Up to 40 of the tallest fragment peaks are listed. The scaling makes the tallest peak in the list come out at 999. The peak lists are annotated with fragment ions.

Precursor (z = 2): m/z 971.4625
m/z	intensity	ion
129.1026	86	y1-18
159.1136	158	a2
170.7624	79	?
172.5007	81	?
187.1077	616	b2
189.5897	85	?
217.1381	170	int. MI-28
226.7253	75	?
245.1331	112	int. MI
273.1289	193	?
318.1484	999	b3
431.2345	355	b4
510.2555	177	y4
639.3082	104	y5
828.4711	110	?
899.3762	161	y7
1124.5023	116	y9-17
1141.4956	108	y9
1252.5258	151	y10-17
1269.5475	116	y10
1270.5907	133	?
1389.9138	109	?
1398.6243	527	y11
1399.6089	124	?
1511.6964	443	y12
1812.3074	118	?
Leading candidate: SVMIIEQELMEEAYEK
Chance of being right: 0.99
PTMs: none
Calculated monoisotopic mass: 1940.9111 Da
Precursor error: -0.3 ppm
Matched intensity: 80%
Bond coverage: 9 of 15
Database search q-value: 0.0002
Protein match: Uncharacterized protein LOC113495565 isoform X1 (LOC113495565, A0A7E5VPN9)
Residues: 434-449

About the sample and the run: Species in the dataset: Spodoptera frugiperda and Trichoplusia ni. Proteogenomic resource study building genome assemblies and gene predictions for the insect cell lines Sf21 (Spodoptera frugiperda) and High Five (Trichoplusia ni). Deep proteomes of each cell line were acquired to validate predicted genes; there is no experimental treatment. Sample conditions: strain: High Five; material: cells; extract: tryptic peptides, high pH reversed-phase prefractionated; method: MaxQuant Andromeda peak list, HCD FTMS. The sample was digested using trypsin. Processing: isotope clusters collapsed and converted to charge 1; other peaks left as measured.